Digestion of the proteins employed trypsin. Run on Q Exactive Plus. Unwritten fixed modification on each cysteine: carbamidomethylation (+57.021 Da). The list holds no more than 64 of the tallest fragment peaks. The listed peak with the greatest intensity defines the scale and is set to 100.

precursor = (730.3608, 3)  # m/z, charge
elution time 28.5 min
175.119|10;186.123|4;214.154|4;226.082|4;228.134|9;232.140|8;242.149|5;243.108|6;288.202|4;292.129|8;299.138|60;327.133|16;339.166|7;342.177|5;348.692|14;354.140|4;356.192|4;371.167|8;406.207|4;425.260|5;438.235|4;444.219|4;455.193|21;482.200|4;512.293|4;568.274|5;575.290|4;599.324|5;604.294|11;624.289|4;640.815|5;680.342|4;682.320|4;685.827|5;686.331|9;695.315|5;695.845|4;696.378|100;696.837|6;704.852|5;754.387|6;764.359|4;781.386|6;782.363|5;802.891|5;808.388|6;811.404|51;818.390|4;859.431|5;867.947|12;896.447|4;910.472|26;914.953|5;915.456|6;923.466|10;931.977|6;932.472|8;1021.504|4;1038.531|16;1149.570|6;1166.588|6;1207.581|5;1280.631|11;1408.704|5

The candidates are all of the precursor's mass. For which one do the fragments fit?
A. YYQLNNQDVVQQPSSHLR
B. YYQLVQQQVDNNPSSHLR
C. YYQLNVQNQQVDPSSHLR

The answer is YYQLNVQNQQVDPSSHLR, option C.

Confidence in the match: secure
Peak identities: y1 +R 175.119, y2 +L 288.202, y3 +H 425.260, y4 +S 512.293, y5 +S 599.324, y6 +P 696.378, y6^2 348.692, y7 +D 811.404, y7^2 406.207, y8 +V 910.472, y9 +Q 1038.531, y10 +Q 1166.588, y11 +N 1280.631, y11^2 640.815, y12^2 +Q 704.852, y13^2 +V 754.387, y15^2 +LN 867.947, y16^2 +Q 931.977, b2 +YY 327.133, b3 +Q 455.193, b4 +L 568.274, b5 +N 682.320, b6 +V 781.386, y9-NH3 1021.504, y10-NH3 1149.570, y10-NH3^2 575.290, y12-H2O^2 695.845, y14-NH3^2 802.891, y15-NH3^2 859.431, y16-NH3^2 923.466, b6-NH3 764.359, a2 299.138, QL-CO internal 214.154, LN internal 228.134, QL internal 242.149, QN internal 243.108, YQ internal 292.129, NVQ internal 342.177, QLN internal 356.192, QNQ internal 371.167, y16^2 13C 932.472